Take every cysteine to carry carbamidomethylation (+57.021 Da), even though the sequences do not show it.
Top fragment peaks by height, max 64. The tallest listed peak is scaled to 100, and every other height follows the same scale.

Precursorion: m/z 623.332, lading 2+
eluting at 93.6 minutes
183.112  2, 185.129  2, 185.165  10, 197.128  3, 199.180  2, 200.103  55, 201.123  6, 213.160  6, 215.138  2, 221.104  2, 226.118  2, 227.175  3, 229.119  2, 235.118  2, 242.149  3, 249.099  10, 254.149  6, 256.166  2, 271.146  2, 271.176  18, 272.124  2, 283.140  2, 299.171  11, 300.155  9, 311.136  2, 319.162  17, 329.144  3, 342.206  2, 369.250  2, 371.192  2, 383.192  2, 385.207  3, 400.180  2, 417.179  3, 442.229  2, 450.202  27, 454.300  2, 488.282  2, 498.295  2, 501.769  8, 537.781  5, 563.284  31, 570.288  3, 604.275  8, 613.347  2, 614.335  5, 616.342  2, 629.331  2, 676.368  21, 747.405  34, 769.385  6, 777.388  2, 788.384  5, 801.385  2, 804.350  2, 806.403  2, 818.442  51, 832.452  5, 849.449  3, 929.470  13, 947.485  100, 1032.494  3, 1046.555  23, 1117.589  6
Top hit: GAAVQ(deam)AAILMGDK
Chance of being right: 99%
Not ruled out: -
Mods: deamidation on Q5; Calculated mass: 1244.6435 Da; Cleavages seen: 9 of 12; Order not fixed by the main ion series: G1-A2, G11-K13
Fragment assignments: 319.16 -> y3 | 450.20 -> y4 | 563.28 -> y5 | 676.37 -> y6 | 747.41 -> y7 | 818.44 -> y8 | 947.49 -> y9 | 1046.56 -> y10 | 1117.59 -> y11 | 200.10 -> b3 | 299.17 -> b4 | 570.29 -> b7 | 929.47 -> y9-H2O | 271.18 -> a4 | 185.13 -> internal-AI | 199.18 -> internal-IL-CO | 201.12 -> internal-VQ(deam)-CO | 227.18 -> internal-IL | 229.12 -> internal-VQ(deam) | 242.15 -> internal-AAV | 256.17 -> internal-AAI | 272.12 -> internal-Q(deam)AA | 300.16 -> internal-AVQ(deam) | 369.25 -> internal-AAIL | 371.19 -> internal-AAVQ(deam) | 385.21 -> internal-Q(deam)AAI | 417.18 -> internal-LMGD

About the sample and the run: Sample organism: Homo sapiens. Sample details: run type: fraction series; material: cell lysate tryptic digest; method: 2D SCX-RP UHPLC-MS/MS, long gradients; fraction: SCX 20 mM salt step. Fragmentation type: HCD.